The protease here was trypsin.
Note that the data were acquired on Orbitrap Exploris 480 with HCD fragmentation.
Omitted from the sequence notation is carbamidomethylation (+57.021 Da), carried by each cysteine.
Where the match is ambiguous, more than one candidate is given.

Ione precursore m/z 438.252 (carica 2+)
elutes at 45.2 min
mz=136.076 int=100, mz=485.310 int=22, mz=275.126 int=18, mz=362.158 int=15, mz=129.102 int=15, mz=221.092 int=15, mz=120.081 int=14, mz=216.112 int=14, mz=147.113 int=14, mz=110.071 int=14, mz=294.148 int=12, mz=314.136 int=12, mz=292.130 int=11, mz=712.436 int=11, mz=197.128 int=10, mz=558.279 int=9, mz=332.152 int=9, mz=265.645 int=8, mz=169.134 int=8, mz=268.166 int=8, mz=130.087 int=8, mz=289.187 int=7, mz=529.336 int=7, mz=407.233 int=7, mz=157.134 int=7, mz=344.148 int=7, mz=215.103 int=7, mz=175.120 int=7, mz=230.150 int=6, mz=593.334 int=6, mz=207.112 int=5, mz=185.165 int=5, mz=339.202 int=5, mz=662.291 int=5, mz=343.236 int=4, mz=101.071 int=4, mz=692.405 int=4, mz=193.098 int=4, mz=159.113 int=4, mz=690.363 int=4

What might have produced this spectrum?
YGAVPVAAK (confidence 99%)

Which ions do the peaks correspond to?
ion	m/z
y1	147.113
y3	289.187
y5	485.310
y8	712.436
b2	221.092
b3	292.130
y1-H2O	129.102
y1-NH3	130.087
a2	193.098
internal-VP-CO	169.134
internal-VP	197.128
internal-AVP	268.166
internal-PVAA	339.202
imm Y	136.076
Apparently also in the isolation window: HHSPVYSVIM(ox)K, charge 3, m/z 438.56; its peaks: b2 275.126, y2 294.148, b3 362.158, y3 407.233, b5 558.279, y5 593.334